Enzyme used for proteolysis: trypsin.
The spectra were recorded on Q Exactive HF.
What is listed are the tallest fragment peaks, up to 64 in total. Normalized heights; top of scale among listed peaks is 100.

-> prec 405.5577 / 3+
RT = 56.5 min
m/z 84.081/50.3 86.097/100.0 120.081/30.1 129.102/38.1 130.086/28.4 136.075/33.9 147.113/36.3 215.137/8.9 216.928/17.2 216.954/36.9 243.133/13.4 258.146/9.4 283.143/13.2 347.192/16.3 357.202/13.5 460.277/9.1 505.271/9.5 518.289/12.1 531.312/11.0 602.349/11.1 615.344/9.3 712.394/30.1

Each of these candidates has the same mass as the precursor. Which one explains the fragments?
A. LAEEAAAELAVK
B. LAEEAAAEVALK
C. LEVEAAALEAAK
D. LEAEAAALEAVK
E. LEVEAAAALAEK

Option E, LEVEAAAALAEK. Count the b and y ions that match: 1 for A, 1 for B, 4 for C, 2 for D and 6 for E.

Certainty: almost certain
Explained peaks:
m/z 86.097: L/I immonium
m/z 84.081: K-NH3 immonium
m/z 129.102: y1-H2O
m/z 147.113: y1
m/z 130.086: y1-NH3
m/z 347.192: y3
m/z 243.133: b2
m/z 602.349: y6
m/z 531.312: y5
m/z 258.146: y2-H2O
m/z 460.277: y4
m/z 215.137: a2